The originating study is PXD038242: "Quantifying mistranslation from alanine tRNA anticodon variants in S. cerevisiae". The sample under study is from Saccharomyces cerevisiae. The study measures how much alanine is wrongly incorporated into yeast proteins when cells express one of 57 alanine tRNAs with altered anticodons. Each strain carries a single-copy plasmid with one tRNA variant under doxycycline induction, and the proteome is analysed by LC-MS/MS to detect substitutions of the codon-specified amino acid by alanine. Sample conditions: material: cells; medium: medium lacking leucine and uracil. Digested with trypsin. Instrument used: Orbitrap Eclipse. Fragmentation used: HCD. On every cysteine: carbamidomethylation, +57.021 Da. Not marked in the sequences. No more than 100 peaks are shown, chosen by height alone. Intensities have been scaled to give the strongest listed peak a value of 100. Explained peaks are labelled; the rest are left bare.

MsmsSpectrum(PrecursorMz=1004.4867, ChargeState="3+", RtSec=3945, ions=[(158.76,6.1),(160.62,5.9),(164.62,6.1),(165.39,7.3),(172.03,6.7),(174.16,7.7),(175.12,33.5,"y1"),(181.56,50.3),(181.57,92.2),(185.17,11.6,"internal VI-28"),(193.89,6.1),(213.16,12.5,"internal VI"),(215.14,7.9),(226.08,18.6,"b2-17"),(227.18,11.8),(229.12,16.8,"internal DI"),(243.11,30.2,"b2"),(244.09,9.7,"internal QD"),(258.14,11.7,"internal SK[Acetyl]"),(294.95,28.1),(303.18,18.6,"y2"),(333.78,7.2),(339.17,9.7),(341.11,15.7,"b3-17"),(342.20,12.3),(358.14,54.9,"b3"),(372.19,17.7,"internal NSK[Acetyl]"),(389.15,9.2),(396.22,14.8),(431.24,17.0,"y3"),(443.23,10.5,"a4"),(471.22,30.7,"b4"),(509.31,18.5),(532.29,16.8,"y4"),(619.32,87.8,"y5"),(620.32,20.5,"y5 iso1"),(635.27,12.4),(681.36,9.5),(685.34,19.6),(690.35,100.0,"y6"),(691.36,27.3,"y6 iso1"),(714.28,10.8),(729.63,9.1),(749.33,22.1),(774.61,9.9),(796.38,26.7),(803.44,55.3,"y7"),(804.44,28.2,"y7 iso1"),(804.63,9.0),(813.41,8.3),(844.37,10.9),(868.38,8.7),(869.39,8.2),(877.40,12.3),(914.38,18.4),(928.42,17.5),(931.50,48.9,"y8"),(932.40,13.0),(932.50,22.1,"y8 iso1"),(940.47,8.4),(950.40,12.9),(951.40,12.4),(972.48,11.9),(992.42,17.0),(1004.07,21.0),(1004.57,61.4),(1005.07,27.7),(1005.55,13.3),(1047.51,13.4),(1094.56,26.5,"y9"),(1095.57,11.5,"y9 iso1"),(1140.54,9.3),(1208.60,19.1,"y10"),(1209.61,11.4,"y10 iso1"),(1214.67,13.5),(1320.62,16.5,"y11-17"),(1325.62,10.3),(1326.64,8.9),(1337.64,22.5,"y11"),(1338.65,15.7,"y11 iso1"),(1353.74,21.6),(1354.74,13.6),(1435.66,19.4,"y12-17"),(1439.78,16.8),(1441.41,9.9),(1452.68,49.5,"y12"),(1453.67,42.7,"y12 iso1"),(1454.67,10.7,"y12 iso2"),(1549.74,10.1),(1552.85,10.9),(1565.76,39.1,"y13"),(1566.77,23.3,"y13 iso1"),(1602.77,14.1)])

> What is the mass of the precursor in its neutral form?
In daltons, 3010.438, from (m/z − 1.00728) × 3.

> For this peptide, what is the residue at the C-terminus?
R, that is, arginine.

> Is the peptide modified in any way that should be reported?
Yes. Mods: acetylation on K10.

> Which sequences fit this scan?
* NQDIYDLNSK[Acetyl]NVIDENYQLASTQQR [very high]

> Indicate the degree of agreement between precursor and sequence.
Theory gives m/z 1004.4829; the error is then +3.8 ppm.

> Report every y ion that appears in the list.
y1, y2, y3, y4, y5, y6, y7, y8, y9, y10, y11, y12 and y13.